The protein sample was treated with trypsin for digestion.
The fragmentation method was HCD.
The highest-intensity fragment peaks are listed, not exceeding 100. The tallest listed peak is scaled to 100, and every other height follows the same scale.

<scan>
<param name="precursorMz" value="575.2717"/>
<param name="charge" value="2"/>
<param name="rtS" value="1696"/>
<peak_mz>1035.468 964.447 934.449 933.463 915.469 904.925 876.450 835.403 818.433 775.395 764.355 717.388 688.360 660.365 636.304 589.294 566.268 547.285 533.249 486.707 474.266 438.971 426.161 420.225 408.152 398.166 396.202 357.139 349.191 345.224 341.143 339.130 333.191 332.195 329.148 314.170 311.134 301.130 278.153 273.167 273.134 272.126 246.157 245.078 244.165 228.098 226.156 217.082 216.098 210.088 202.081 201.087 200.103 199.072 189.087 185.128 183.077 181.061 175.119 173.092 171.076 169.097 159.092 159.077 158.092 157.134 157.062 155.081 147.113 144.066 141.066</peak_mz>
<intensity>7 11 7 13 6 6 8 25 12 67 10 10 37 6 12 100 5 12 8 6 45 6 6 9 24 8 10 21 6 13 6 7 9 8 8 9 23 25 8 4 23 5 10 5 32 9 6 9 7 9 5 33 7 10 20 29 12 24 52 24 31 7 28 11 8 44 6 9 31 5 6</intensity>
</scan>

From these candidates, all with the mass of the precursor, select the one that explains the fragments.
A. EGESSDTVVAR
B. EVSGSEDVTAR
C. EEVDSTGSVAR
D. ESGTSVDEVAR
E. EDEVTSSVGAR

D, peptide ESGTSVDEVAR. b and y ions matched to peaks: 4 for A, 2 for B, 3 for C, 10 for D and 3 for E.

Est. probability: 0.99
Fragment annotation: {"y1 +R": 175.119, "y2 +A": 246.157, "y3 +V": 345.224, "y4 +E": 474.266, "y5 +D": 589.294, "y6 +V": 688.360, "y7 +S": 775.395, "y8 +T": 876.450, "y9 +G": 933.463, "b2 +ES": 217.082, "y1-NH3": 158.092, "b2-H2O": 199.072, "b4-H2O": 357.139, "a2": 189.087, "precursor-H2O++": 566.268}